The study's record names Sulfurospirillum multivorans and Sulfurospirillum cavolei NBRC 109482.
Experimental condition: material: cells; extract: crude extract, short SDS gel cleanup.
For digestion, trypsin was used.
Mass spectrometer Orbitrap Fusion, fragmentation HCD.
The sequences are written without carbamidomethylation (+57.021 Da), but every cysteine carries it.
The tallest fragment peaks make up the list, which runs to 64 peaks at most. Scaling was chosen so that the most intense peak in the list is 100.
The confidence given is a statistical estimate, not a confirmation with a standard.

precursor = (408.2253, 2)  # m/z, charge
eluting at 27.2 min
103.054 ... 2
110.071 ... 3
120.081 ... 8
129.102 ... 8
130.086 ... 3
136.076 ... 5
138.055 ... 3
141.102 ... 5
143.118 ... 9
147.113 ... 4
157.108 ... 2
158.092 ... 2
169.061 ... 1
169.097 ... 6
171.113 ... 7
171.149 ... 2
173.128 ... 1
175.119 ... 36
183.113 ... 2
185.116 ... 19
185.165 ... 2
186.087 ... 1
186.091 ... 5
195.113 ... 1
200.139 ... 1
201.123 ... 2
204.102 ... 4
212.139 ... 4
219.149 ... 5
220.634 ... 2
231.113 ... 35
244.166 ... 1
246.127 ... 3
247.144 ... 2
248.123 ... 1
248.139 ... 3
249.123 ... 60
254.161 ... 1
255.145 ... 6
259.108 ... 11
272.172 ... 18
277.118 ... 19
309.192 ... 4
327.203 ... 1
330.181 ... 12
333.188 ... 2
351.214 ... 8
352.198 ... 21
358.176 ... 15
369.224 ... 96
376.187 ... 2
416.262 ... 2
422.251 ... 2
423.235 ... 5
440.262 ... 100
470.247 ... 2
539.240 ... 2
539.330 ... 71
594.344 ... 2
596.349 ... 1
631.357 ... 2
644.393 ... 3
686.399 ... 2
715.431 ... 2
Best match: EFVAPPR (99%)
Modifications: none | Explained intensity: 78% | From protein: RNA-binding domain-containing protein (SMUL_1975, A0AA86E035) | Residues the ladder does not order: none
Fragment annotation:
immonium F	120.081
internal AP-CO	141.102
internal VA-CO	143.118
y1-H2O	157.108
y1-NH3	158.092
internal AP	169.097
internal VA	171.113
y1	175.119
internal PP	195.113
internal FV-CO	219.149
y4++	220.634
internal FV	247.144
a2	249.123
y2-H2O	254.161
y2-NH3	255.145
b2-H2O	259.108
y2	272.172
b2	277.118
y3-H2O	351.214
y3-NH3	352.198
b3-H2O	358.176
y3	369.224
b3	376.187
y4-H2O	422.251
y4-NH3	423.235
y4	440.262
y5	539.330
y6	686.399